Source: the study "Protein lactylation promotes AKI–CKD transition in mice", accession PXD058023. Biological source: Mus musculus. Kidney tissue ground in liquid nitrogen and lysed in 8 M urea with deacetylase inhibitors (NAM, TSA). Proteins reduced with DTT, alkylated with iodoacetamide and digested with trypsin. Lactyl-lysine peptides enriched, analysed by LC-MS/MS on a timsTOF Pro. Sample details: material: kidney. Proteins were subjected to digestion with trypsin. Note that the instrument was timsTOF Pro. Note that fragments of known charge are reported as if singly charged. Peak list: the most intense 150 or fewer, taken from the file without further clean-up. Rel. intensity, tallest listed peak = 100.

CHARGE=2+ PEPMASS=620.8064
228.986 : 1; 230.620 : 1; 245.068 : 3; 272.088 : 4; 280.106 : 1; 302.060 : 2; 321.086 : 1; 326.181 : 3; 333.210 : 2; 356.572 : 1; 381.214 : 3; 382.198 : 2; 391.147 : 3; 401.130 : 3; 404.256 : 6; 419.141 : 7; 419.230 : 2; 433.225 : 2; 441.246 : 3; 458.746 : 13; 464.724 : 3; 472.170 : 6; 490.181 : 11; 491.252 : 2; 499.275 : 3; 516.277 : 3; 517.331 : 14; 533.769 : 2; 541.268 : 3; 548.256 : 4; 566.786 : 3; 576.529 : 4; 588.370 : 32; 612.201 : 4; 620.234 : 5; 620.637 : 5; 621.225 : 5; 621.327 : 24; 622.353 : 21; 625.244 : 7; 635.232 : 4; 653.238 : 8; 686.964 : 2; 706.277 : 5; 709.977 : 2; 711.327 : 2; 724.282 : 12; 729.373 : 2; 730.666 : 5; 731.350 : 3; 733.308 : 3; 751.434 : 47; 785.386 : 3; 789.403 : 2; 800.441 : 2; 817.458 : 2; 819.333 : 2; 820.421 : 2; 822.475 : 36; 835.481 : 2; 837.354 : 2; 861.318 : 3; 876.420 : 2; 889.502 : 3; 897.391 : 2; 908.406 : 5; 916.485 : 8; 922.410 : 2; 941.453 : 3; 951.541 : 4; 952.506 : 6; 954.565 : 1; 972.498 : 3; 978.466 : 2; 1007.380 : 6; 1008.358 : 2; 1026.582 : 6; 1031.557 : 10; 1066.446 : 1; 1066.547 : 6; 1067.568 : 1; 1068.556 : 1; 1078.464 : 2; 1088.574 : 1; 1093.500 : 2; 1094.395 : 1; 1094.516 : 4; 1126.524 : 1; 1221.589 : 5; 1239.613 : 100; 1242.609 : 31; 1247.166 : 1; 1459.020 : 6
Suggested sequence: SSDEAYAIAK(cm)K
Reliability: 70%
Ions assigned:
m/z 333.210: y2+ +K(cm)K
m/z 404.256: y3+ +A
m/z 517.331: y4+ +I
m/z 588.370: y5+ +A
m/z 751.434: y6+ +Y
m/z 822.475: y7+ +A
m/z 1066.547: y9+ +DE
m/z 533.769: y9++
m/z 419.141: b4+
m/z 490.181: b5+ +A
m/z 653.238: b6+ +Y
m/z 724.282: b7+ +A
m/z 837.354: b8+ +I
m/z 908.406: b9+ +A
m/z 1094.516: b10+ +K(cm)
m/z 272.088: b3-H2O+
m/z 401.130: b4-H2O+
m/z 472.170: b5-H2O+
m/z 635.232: b6-H2O+
m/z 706.277: b7-H2O+
m/z 391.147: a4+
m/z 625.244: a6+
m/z 419.230: internal-AYAI